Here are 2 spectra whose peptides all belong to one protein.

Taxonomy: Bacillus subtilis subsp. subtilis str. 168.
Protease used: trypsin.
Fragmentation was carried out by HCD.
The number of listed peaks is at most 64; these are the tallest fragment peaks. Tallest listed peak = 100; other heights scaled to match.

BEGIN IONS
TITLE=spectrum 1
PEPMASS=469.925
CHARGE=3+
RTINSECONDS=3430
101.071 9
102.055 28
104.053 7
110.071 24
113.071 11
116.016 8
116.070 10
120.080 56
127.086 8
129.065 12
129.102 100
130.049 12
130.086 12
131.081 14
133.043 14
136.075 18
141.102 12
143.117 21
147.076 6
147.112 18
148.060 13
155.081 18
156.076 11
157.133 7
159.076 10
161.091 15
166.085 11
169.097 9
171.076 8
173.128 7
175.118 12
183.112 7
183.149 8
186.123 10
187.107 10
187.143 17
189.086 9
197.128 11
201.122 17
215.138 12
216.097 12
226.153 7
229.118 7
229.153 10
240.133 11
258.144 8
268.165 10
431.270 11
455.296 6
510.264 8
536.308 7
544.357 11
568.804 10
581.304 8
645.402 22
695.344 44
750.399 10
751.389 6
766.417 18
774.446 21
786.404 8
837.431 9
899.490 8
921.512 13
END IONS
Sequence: GTLTNFETIQKR (prob. 99%)
Fragment annotation:
175.118 y1
431.270 y3
544.357 y4
645.402 y5
774.446 y6
921.512 y7
568.804 y9++
159.076 b2
131.081 a2
101.071 imm Q
102.055 imm E
120.080 imm F

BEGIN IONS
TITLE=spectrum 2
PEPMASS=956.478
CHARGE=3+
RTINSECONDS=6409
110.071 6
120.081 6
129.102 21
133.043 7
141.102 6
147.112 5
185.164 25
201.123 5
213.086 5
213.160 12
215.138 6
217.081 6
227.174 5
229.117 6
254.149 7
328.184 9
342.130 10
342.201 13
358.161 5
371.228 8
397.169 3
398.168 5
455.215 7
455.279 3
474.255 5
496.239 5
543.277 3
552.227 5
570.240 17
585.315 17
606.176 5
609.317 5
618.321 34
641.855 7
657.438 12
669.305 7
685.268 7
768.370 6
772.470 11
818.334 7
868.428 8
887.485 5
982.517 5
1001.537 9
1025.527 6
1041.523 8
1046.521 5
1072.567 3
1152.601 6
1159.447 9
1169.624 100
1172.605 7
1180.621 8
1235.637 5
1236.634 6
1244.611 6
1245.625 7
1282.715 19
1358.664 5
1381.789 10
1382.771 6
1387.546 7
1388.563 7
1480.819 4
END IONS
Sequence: IVDTNC[Carbamidomethyl]DPDEIDVVIPANDDAIRAVK (prob. 99%)
Fragment annotation:
147.112 y1
657.438 y6
772.470 y7
887.485 y8
1001.537 y9
1072.567 y10
1169.624 y11
585.315 y11++
1282.715 y12
641.855 y12++
1381.789 y13
1480.819 y14
1025.527 y19++
213.160 b2
328.184 b3
543.277 b5
818.334 b7
1159.447 b10
1387.546 b12
129.102 y1-H2O
1152.601 y11-NH3
185.164 a2
201.123 int. ID-CO
213.086 int. DP
217.081 int. DT
229.117 int. ID
342.130 int. PDE
358.161 int. DEI
398.168 int. PAND
455.215 int. PDEI
570.240 int. PDEID
669.305 int. PDEIDV
133.043 imm C(cam)

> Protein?
Small ribosomal subunit protein uS2 (rpsB, P21464).

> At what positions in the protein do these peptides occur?
GTLTNFETIQKR (99-110), IVDTNCDPDEIDVVIPANDDAIRAVK (186-211).

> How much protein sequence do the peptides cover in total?
A total of 38 of 246 residues (15%).